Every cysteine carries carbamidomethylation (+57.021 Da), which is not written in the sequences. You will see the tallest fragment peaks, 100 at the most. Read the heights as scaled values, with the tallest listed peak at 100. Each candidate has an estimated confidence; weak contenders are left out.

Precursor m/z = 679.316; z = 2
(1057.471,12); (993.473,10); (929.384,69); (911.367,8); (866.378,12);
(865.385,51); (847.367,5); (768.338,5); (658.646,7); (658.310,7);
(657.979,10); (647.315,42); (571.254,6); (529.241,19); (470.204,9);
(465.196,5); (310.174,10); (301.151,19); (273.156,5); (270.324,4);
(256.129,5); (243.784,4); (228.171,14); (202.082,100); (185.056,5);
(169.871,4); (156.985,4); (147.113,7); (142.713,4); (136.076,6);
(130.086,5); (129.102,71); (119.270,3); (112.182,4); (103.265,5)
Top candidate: SNVKPNM[Oxidation]TCYK 0.75 or SNVKP[Oxidation]NMTCYK 0.25
The doubt is over which residue is modified.
Source protein: Methylmalonate-semialdehyde/malonate-semialdehyde dehydrogenase [acylating], mitochondrial (ALDH6A1, Q02252)
Organism: Homo sapiens
Precursor neutral mass: 1356.617 Da
Assignments (best match):
| m/z | ion |
|---|---|
| 147.11 | y1 |
| 310.17 | y2 |
| 470.20 | y3 |
| 571.25 | y4 |
| 929.38 | y7 |
| 465.20 | y7^2 |
| 1057.47 | y8 |
| 529.24 | y8^2 |
| 202.08 | b2 |
| 301.15 | b3 |
| 129.10 | y1-H2O |
| 130.09 | y1-NH3 |
| 768.34 | y6-CH4SO |
| 865.39 | y7-CH4SO |
| 911.37 | y7-H2O |
| 185.06 | b2-NH3 |
| 273.16 | a3 |
| 647.32 | prec-CH4SO^2 |
| 228.17 | VK internal |
| 136.08 | immonium Y |

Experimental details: The sample originates from Homo sapiens. The protease used was trypsin. The technique used to fragment the peptides was HCD.